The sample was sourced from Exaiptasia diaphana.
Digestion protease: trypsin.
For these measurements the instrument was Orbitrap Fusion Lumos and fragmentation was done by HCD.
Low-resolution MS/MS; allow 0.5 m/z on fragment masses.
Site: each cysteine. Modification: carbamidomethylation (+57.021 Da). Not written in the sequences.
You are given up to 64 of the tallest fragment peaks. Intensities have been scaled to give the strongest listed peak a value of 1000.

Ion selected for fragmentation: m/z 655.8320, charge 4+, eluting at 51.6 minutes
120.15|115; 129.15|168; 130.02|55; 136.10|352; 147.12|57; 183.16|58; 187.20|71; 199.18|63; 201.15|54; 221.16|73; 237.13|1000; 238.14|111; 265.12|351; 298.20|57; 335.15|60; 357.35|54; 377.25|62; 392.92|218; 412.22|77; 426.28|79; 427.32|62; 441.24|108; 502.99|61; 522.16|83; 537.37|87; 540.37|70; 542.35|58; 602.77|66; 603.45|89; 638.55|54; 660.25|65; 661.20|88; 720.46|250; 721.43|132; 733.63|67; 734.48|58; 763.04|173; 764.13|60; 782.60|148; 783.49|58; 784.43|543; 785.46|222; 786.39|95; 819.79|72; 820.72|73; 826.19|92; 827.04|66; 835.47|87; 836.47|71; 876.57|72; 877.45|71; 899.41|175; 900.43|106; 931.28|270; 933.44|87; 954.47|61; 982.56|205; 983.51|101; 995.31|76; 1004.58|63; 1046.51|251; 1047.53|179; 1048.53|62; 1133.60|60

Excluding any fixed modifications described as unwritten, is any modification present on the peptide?
Nope.

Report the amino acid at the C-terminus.
Lysine, written K.

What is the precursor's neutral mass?
By the relation M = (m/z − 1.00728) × 4, M is 2619.299 Da.

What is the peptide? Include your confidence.
YGNPTVKPISPFDAEADCELLRK [very strong]

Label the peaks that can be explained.
Imm-Y = 136.10, y4 2+ = 265.12, y16 2+ = 931.28, b19 2+ = 1046.51, y20 3+ = 763.04, y1-H2O = 129.15, y13 2+ = 782.60, Imm-F = 120.15, y14 2+ = 826.19, y7 = 933.44, b16-H2O 2+ = 835.47, y13 3+ = 522.16, y17 2+ = 995.31, b2 = 221.16, y10 2+ = 602.77, y11 2+ = 660.25, y8 = 1004.58, y8 2+ = 502.99, y9 = 1133.60, b3 = 335.15, y1 = 147.12

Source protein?
Annexin (A0A913XIL6), residues 221 to 243.

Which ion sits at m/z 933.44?
You are looking at y7 at m/z 933.44, which corresponds to the last 7 residues (DCELLRK), charge 1+.